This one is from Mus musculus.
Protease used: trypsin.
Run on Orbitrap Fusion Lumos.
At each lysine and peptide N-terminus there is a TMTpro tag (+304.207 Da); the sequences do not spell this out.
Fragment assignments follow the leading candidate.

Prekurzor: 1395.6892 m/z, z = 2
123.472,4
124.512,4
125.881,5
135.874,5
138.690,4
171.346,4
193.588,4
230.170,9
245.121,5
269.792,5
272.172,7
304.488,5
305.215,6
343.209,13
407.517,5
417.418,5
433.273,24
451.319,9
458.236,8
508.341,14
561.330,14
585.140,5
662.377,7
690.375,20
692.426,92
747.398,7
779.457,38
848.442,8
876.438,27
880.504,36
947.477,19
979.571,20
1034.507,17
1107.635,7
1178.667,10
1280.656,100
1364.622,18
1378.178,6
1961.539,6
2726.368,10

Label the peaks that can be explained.
305.215 intact tag | 433.273 b1 | 451.319 y1 | 508.341 y2 | 561.330 b2 | 662.377 a3 | 690.375 b3 | 692.426 y4 | 747.398 b4 | 779.457 y5 | 848.442 a5 | 876.438 b5 | 880.504 y6 | 947.477 b6 | 979.571 y7 | 1034.507 b7 | 1107.635 y8 | 1178.667 y9 | 1364.622 b10

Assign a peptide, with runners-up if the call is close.
QQEGEASSQDM(+15.99)TAQVTSPSGK
Est. probability: 0.99

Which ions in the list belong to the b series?
b1, b2, b3, b4, b5, b6, b7 and b10.

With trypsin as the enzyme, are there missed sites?
There are none.